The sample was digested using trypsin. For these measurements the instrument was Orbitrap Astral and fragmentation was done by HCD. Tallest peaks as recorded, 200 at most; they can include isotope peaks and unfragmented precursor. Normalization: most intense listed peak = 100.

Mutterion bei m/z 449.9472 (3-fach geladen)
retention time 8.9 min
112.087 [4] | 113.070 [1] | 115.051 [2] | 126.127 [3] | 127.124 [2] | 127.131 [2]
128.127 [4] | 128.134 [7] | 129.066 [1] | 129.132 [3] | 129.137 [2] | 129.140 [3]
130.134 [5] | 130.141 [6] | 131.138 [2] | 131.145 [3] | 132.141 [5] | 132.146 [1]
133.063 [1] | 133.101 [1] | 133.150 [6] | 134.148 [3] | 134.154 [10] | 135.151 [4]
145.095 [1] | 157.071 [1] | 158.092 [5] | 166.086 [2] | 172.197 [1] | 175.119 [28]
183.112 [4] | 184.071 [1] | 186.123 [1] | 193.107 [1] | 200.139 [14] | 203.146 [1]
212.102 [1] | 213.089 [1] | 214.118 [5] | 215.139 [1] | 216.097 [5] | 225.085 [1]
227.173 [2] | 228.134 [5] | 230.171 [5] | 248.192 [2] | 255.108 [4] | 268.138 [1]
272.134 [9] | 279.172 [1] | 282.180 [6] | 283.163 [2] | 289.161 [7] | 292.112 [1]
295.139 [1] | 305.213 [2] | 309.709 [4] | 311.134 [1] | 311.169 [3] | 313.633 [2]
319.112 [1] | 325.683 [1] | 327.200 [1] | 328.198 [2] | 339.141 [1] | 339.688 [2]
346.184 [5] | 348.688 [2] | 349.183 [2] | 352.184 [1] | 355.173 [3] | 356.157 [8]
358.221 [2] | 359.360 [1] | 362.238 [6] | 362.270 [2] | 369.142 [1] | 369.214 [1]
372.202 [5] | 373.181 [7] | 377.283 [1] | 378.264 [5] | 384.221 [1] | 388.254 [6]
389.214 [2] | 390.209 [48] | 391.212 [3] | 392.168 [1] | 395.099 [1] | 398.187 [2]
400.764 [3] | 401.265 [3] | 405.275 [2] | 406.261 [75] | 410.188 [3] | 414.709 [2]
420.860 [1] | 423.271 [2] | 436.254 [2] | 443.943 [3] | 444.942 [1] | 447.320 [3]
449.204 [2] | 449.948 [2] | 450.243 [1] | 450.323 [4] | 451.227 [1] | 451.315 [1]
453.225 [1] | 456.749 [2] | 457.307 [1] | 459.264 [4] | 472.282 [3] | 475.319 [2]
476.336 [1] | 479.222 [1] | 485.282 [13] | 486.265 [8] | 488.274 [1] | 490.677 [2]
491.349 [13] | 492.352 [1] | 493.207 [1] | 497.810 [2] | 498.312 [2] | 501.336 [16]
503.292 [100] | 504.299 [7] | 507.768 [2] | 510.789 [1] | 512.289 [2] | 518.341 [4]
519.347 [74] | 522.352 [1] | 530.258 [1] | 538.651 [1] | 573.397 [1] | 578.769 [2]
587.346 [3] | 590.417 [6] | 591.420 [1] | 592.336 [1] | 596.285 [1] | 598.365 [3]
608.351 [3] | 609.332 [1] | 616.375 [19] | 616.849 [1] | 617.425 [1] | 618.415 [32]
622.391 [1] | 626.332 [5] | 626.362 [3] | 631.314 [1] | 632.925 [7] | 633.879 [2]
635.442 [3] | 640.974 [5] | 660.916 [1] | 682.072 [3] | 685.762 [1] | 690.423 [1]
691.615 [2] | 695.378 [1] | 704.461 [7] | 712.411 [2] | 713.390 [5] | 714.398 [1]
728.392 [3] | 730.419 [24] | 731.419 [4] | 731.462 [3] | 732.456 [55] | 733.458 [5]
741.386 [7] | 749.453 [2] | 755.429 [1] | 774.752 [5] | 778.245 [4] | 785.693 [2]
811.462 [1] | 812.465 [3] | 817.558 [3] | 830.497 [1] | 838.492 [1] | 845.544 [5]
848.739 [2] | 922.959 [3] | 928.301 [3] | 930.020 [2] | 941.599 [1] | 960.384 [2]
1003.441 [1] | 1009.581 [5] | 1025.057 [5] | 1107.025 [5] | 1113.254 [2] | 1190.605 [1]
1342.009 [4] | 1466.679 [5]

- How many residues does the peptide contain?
  The peptide is 9 residues long.

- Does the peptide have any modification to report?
  Yes, this peptide has a TMTpro tag on the N-terminus.

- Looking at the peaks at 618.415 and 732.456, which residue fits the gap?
  Here the gap is 114.041, a match for asparagine (N) with its residue mass of 114.043.

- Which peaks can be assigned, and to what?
  175.119,y1
289.161,y2
390.209,y3
503.292,y4
616.375,y5
730.419,y6
406.261,b1
519.347,b2
618.415,b3
732.456,b4
845.544,b5
158.092,y1-17
272.134,y2-17
372.202,y3-18
373.181,y3-17
485.282,y4-18
486.265,y4-17
598.365,y5-18
712.411,y6-18
713.390,y6-17
812.465,y7-17
501.336,b2-18
941.599,b6-17
378.264,a1
491.349,a2
590.417,a3
704.461,a4
443.943,parent-18(3+)
449.948,parent(3+)
186.123,int. VN-28
200.139,int. NI-28
214.118,int. VN
215.139,int. LT
216.097,int. TN
227.173,int. IL
228.134,int. NI
327.200,int. IVN
112.087,Imm-R-17
305.213,whole tag
126.127,reporter ion
127.124,reporter ion
127.131,reporter ion
128.127,reporter ion
128.134,reporter ion
129.132,reporter ion
129.137,reporter ion
129.140,reporter ion
130.134,reporter ion
130.141,reporter ion
131.138,reporter ion
131.145,reporter ion
132.141,reporter ion
132.146,reporter ion
133.150,reporter ion
134.148,reporter ion
134.154,reporter ion
135.151,reporter ion
391.212,y3 13C
492.352,a2 13C
504.299,y4 13C
591.420,a3 13C
714.398,y6-17 13C
731.419,y6 13C
733.458,b4 13C

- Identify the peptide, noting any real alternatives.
  [TMTpro]-TIVNILTNR, 0.99

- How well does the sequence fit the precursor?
  Theory gives m/z 449.9475; the error is then -0.6 ppm.